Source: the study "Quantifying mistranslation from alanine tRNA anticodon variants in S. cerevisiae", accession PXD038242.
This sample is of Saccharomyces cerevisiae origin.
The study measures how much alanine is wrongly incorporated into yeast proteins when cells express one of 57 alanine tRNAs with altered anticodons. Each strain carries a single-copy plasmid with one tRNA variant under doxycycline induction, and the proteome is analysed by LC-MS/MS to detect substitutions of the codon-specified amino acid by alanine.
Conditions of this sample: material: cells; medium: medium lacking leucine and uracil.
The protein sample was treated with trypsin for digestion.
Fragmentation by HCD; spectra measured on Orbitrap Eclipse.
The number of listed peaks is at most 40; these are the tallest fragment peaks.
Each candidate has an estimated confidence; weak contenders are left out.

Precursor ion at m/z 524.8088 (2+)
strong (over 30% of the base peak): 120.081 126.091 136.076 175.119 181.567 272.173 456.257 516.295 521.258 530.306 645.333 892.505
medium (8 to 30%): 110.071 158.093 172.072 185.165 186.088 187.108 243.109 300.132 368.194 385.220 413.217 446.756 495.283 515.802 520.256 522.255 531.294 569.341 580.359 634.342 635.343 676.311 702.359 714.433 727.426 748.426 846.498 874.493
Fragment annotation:
* 516.295 = precursor-NH3++
* 175.119 = y1
* 126.091 = imm. K(ac)-NH3
* 120.081 = imm. F
* 892.505 = y7
* 727.426 = b6
* 515.802 = precursor-H2O++
* 446.756 = y7++
* 874.493 = b7
* 580.359 = b5
* 846.498 = a7
* 158.093 = y1-NH3
Sequence: RPK[Acetyl]GVFFR
Match confidence: 0.99
Modified residues: acetylation on K3; Elemental formula: C50H77N15O10; Intensity explained: 43%; Cleavages seen: 4 of 7; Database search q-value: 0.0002; Protein: Partitioning protein REP1 (REP1, P03871); Residues: 129-136; Measured neutral mass: 1047.603 Da